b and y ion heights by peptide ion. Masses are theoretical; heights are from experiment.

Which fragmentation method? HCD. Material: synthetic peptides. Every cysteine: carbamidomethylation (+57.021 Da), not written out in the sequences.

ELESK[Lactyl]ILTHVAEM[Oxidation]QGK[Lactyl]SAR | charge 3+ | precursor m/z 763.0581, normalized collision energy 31
    175.1190 = 54 y1
    243.1339 = 57 b2
    246.1561 = 24 y2
    330.1660 = 17 b5^2
    333.1881 = 41 y3
    372.1765 = 22 b3
    443.2500 = 4 b7^2
    533.2533 = 8 y9^2
    533.3042 = 26 y4
    562.3033 = 8 b9^2
    582.7875 = 4 y10^2
    590.3256 = 49 y5
    611.8375 = 2 b10^2
    651.3170 = 34 y11^2
    659.3246 = 5 b5
    701.8408 = 45 y12^2
    711.8774 = 5 b12^2
    718.3842 = 40 y6
    758.3828 = 42 y13^2
    772.4087 = 3 b6
    814.9249 = 72 y14^2
    865.4196 = 21 y7
    914.9829 = 9 y15^2
    958.4989 = 100 y16^2
    977.9932 = 6 b16^2
    994.4622 = 19 y8
    1023.0202 = 38 y17^2
    1065.4994 = 77 y9
    1079.5623 = 9 y18^2
    1123.5994 = 1 b9
    1164.5677 = 24 y10
    1293.7048 = 4 b11
    1301.6267 = 10 y11
    1402.6743 = 5 y12
    1515.7584 = 3 y13
    1569.7828 = 1 b13
    1628.8424 = 3 y14

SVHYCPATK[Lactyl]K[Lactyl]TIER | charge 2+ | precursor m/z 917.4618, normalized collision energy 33
    175.1190 = 10 y1
    304.1616 = 2 y2
    324.1666 = 64 b3
    417.2456 = 2 y3
    487.2299 = 15 b4
    518.2933 = 4 y4
    594.3351 = 4 y9^2
    718.4094 = 5 y5
    918.5255 = 4 y6
    1019.5731 = 5 y7
    1090.6102 = 7 y8
    1187.6631 = 100 y9

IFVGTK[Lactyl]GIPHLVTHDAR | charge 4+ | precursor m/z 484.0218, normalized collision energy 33
    175.1190 = 16 y1
    246.1561 = 100 y2
    249.6246 = 4 y4^2
    261.1598 = 43 b2
    300.1484 = 4 y5^2
    316.8385 = 3 y8^3
    349.1894 = 5 y9^3
    349.6826 = 1 y6^2
    359.7103 = 1 b6^2
    360.2282 = 1 b3
    361.1830 = 10 y3
    406.2247 = 7 y7^2
    472.5966 = 7 y12^3
    474.7541 = 22 y8^2
    479.2818 = 3 b13^3
    498.2419 = 15 y4
    506.2792 = 4 y13^3
    523.2805 = 97 y9^2
    558.3091 = 2 y15^3
    579.8226 = 4 y10^2
    599.2896 = 46 y5
    608.3333 = 26 y11^2
    698.3580 = 60 y6
    708.3913 = 22 y12^2
    718.4134 = 2 b6
    718.4190 = 2 b13^2
    758.9152 = 6 y13^2
    787.4259 = 27 y14^2
    811.4421 = 60 y7
    836.9601 = 2 y15^2
    948.5010 = 14 y8
    1045.5537 = 80 y9
    1158.6378 = 2 y10
    1215.6593 = 8 y11
    1415.7754 = 1 y12

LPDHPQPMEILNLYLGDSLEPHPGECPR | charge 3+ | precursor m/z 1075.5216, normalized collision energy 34
    175.1190 = 21 y1
    211.1441 = 7 b2
    272.1717 = 30 y2
    326.1711 = 5 b3
    426.6927 = 4 y7^2
    432.2024 = 7 y3
    463.2299 = 18 b4
    475.2191 = 13 y8^2
    523.2422 = 10 b9^2
    579.7842 = 12 b10^2
    618.2664 = 6 y5
    636.3263 = 7 b11^2
    639.7984 = 5 y11^2
    688.3413 = 16 b6
    693.3477 = 18 b12^2
    715.3192 = 100 y6
    749.8898 = 9 b13^2
    852.3781 = 5 y7
    916.4346 = 4 b8
    949.4308 = 81 y8
    977.4598 = 4 y17^2
    1034.0018 = 4 y18^2
    1045.4772 = 23 b9
    1078.4735 = 9 y9
    1158.5612 = 20 b10
    1191.5575 = 6 y10
    1271.6453 = 10 b11
    1278.5896 = 16 y11
    1385.6882 = 11 b12
    1393.6165 = 4 y12
    1450.6379 = 25 y13
    1498.7722 = 6 b13
    1563.7220 = 14 y14
    1661.8356 = 3 b14
    1726.7854 = 8 y15
    1953.9124 = 4 y17

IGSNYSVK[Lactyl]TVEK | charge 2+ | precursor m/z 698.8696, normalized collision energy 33
    147.1128 = 33 y1
    171.1128 = 24 b2
    258.1448 = 34 b3
    276.1554 = 26 y2
    372.1878 = 5 b4
    375.2238 = 12 y3
    388.2316 = 1 y6^2
    476.2715 = 33 y4
    513.2793 = 2 y8^2
    535.2511 = 6 b5
    622.2831 = 2 b6
    676.3876 = 51 y5
    775.4560 = 34 y6
    862.4880 = 100 y7
    921.4677 = 1 b8
    1025.5514 = 39 y8
    1139.5942 = 14 y9
    1226.6263 = 14 y10
    1283.6478 = 44 y11

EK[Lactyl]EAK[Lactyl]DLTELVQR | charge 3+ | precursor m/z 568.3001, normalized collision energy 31
    175.1190 = 84 y1
    201.6266 = 5 y3^2
    258.1686 = 12 y4^2
    303.1775 = 35 y2
    330.1660 = 40 b2
    373.2138 = 7 y6^2
    402.2459 = 52 y3
    423.1980 = 19 b6^2
    429.7558 = 5 y7^2
    479.7400 = 15 b7^2
    515.3300 = 81 y4
    530.2457 = 26 b4
    644.3726 = 100 y5
    651.3272 = 13 b10^2
    745.4203 = 100 y6
    845.3887 = 57 b6
    858.5043 = 17 y7
    958.4728 = 3 b7
    973.5313 = 7 y8

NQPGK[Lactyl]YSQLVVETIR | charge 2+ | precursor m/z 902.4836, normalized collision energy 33
    175.1190 = 28 y1
    243.1088 = 26 b2
    288.2030 = 6 y2
    340.1616 = 3 b3
    389.2507 = 15 y3
    397.1830 = 3 b4
    518.2933 = 14 y4
    597.2991 = 3 b5
    617.3617 = 25 y5
    704.3958 = 3 y11^2
    716.4301 = 26 y6
    781.4329 = 64 y13^2
    829.5142 = 26 y7
    957.5728 = 20 y8
    1044.6047 = 70 y9
    1207.6681 = 80 y10
    1407.7842 = 13 y11
    1464.8057 = 25 y12
    1561.8584 = 100 y13

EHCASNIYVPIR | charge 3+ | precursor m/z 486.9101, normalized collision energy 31
    175.1190 = 61 y1
    193.1315 = 8 y3^2
    242.6657 = 4 y4^2
    267.1088 = 22 b2
    288.2030 = 5 y2
    293.1079 = 2 b5^2
    350.1294 = 1 b6^2
    385.2558 = 74 y3
    427.1394 = 3 b3
    437.7609 = 2 y7^2
    484.3242 = 37 y4
    498.1765 = 8 b4
    585.2086 = 1 b5
    647.3875 = 47 y5
    699.2515 = 21 b6
    760.4716 = 1 y6
    812.3356 = 17 b7
    874.5145 = 100 y7
    975.3989 = 4 b8

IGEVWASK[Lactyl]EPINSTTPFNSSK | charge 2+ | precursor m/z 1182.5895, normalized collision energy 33
    147.1128 = 9 y1
    171.1128 = 13 b2
    300.1554 = 24 b3
    435.2198 = 8 y4
    656.3402 = 9 b6
    679.3409 = 100 y6
    780.3887 = 13 y7
    968.4683 = 15 y9
    1082.5112 = 16 y10
    1292.6481 = 69 y12
    1421.6907 = 20 y13
    1621.8068 = 14 y14
    1708.8389 = 20 y15